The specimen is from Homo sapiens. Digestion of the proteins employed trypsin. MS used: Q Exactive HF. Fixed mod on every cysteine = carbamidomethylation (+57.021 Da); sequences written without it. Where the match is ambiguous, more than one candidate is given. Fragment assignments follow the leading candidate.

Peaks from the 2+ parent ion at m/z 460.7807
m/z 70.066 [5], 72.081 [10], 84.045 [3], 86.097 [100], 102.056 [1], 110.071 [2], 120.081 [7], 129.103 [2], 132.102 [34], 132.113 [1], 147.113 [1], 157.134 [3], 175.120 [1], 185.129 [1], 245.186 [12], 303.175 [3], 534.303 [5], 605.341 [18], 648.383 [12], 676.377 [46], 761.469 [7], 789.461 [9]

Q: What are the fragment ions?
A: y1+ +L 132.102, y2+ +L 245.186, b4+ 534.303, b5+ +A 605.341, b5++ 303.175, b6+ +A 676.377, b7+ +L 789.461, a6+ 648.383, a7+ 761.469, int IA-CO 157.134, int IA 185.129, L/I immonium 86.097

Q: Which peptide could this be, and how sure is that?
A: RYTIAALL
Probability: 98%

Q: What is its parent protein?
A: Transthyretin (TTR, P02766), residues 124 to 131.

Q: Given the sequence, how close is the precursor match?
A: Calc. m/z 460.7818, error -2.4 ppm.

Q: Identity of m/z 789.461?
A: It is b7+ at m/z 789.461: the first 7 residues (RYTIAAL), charge 1+.

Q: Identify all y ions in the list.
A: y1 and y2.